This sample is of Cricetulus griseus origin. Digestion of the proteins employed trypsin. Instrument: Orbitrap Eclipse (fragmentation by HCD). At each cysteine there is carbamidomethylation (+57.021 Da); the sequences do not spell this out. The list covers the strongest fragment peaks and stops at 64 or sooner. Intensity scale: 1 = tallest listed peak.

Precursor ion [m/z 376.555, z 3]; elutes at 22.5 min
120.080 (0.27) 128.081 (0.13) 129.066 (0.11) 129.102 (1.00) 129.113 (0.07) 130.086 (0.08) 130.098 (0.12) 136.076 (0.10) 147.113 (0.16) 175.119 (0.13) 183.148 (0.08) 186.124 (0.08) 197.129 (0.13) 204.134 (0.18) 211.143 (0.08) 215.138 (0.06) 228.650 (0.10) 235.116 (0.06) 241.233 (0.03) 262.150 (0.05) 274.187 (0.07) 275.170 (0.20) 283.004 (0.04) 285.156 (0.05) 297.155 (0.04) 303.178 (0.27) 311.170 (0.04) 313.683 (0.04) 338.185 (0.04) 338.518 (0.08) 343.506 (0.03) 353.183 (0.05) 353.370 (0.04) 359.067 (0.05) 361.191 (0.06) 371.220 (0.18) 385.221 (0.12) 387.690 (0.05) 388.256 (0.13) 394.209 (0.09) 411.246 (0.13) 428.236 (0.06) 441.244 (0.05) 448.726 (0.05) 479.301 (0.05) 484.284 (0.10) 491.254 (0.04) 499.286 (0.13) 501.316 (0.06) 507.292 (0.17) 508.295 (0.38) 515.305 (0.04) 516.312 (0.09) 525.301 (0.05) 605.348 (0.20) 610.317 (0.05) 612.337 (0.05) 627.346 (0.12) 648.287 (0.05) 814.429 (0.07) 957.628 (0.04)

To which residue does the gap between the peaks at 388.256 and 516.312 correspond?
The peaks are 128.056 apart, matching glutamine (Q) with residue mass 128.059.

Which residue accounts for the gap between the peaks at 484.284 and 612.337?
The residue mass of glutamine (Q) is 128.059, which matches the gap of 128.053.

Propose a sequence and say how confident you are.
AKGAGVQQLAGK (0.99)

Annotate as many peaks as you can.
129.102 [y1-H2O]; 120.080 [b3-H2O(2+)]; 275.170 [y3]; 204.134 [y2]; 147.113 [y1]; 388.256 [y4]; 499.286 [y5-NH3]; 385.221 [b5]; 627.346 [y6-NH3]; 484.284 [b6]; 516.312 [y5]; 130.086 [y1-NH3]; 186.124 [y2-H2O]; 612.337 [b7]; 285.156 [internal GVQ]; 441.244 [internal QQLA]; 311.170 [b4-NH3]
Apparently also in the isolation window: EGKPLPPHVR, 3+, precursor 377.22. Ions: 175.119 [y1]; 274.187 [y2]; 411.246 [y3]; 508.295 [y4]; 525.301 [b5]; 605.348 [y5]